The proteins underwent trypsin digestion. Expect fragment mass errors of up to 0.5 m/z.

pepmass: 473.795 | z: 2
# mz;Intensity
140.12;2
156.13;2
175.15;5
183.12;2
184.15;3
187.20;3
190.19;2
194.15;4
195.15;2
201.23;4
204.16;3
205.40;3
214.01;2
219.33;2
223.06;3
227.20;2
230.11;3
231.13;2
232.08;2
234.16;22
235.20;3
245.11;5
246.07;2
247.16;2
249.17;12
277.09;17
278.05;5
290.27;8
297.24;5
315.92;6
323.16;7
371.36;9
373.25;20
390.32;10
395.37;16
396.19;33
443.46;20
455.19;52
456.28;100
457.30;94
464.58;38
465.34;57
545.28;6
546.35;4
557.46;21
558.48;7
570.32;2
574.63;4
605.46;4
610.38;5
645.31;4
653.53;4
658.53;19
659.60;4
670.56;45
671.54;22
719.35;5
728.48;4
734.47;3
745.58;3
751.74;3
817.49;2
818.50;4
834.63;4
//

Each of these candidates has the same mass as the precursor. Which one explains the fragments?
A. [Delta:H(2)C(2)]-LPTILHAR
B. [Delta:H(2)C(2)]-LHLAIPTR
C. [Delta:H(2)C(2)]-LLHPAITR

B, [Delta:H(2)C(2)]-LHLAIPTR.

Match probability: 85%
Peak labels:
y1: 175.15
y3: 373.25
y5: 557.46
y6: 670.56
b2: 277.09
b3: 390.32
b6: 671.54
y7-H2O 2+: 395.37
b4-H2O: 443.46
a2: 249.17
prec-H2O 2+: 464.58
y5 iso1: 558.48